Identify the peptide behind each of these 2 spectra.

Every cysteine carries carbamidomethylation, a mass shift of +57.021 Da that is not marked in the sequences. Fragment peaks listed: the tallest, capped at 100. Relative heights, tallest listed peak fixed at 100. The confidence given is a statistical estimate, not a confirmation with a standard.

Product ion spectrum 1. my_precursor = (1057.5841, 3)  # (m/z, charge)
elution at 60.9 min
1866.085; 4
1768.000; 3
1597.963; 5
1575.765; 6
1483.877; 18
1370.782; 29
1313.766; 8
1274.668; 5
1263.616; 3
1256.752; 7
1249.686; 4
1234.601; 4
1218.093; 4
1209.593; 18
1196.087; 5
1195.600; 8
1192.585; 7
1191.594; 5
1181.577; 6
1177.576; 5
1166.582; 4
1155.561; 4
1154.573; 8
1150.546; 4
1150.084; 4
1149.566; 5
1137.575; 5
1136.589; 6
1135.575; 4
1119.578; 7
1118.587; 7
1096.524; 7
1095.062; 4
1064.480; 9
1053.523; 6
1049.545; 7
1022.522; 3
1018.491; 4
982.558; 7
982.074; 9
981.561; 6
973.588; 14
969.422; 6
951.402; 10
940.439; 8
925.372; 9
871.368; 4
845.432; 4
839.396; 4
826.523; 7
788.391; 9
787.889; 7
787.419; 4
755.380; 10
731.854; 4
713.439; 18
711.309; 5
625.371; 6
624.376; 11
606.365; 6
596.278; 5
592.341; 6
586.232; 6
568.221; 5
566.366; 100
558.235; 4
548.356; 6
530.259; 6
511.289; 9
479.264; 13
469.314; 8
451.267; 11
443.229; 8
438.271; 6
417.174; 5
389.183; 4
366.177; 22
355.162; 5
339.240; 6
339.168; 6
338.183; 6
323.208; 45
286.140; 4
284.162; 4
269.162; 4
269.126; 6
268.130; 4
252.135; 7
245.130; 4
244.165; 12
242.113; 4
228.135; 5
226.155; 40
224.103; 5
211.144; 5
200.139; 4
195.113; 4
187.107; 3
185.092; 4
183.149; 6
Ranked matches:
* IPKPSTPPGSSCPPGNILGGPSVFIFPPKPK, 0.90
Formula: C148H232N36O39S
Precursor mass error: +9.7 ppm
Matched intensity: 60%
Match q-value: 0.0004
Explained peaks: 566.366 y5, 323.208 internal-PKP, 226.155 y2-H2O, 1370.782 y13, 366.177 internal-PPGN, 1209.593 b12, 713.439 y6, 1483.877 y14, 973.588 y8, 479.264 internal-PPGNI, 244.165 y2, 624.376 b6, 511.289 internal-PKPST, 788.391 b16 2+ M+1, 1313.766 y12, 469.314 y4, 1256.752 y11, 787.889 b16 2+, 1192.585 b12-NH3, 252.135 internal-PPG, 826.523 y7, 1049.545 b11, 183.149 a2, 269.126 internal-PGN, 339.240 b3, 981.561 y19 2+, 339.168 internal-PPGS, 606.365 b6-H2O, 586.232 internal-PPGSSC, 211.144 b2, 1191.594 b12-H2O, 228.135 internal-LGG, 224.103 internal-PGS-H2O, 268.130 internal-PST-H2O, 286.140 internal-PST, 284.162 internal-PSV, 242.113 internal-PGS, 1768.000 y17

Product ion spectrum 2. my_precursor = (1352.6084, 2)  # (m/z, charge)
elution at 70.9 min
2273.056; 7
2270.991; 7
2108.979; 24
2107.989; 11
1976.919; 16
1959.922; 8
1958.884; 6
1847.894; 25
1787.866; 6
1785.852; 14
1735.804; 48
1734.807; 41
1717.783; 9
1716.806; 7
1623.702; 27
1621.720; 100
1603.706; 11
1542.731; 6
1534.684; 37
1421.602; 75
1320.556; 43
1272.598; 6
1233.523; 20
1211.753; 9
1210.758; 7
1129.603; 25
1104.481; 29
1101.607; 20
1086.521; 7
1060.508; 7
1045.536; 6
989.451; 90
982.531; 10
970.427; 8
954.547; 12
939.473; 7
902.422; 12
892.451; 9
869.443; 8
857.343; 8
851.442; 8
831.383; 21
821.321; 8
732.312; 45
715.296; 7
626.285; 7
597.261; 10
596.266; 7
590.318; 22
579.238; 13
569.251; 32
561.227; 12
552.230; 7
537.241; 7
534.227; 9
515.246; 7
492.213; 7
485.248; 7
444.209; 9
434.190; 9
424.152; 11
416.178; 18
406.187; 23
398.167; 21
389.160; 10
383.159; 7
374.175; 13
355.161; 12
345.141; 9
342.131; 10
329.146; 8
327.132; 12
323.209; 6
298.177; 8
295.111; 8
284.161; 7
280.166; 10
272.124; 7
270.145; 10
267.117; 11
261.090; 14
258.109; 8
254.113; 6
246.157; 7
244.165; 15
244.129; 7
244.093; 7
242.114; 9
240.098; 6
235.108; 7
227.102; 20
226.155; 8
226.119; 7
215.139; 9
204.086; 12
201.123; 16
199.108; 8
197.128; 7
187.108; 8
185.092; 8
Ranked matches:
* SSSTAYMQLNSLTSEDSAVYYCAR, 0.90
* SSSTAYMQNLSLTSEDSAVYYCAR, 0.05
These differ by one swap of neighbours.
Formula: C113H174N30O43S2
Precursor mass error: +8.5 ppm
Matched intensity: 47%
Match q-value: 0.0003
Explained peaks under the best match: 1621.720 y14, 989.451 y8, 1421.602 y12, 732.312 y5, 1320.556 y11, 1534.684 y13, 569.251 y4, 1104.481 y9, 406.187 y3, 831.383 y6, 1233.523 y10, 416.178 b5-H2O, 1976.919 y17, 201.123 internal-SL, 579.238 b6-H2O, 902.422 y7, 1603.706 y14-H2O, 267.117 internal-YM-CO, 389.160 y3-NH3, 215.139 internal-LT, 434.190 b5, 345.141 b4-H2O, 295.111 internal-YM, 244.093 b3-H2O, 552.230 y4-NH3, 715.296 y5-NH3, 197.128 internal-LT-H2O, 246.157 y2, 235.108 internal-AY, 1958.884 y17-H2O

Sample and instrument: The enzyme used for digestion was trypsin. For these measurements the instrument was Q Exactive and fragmentation was done by HCD.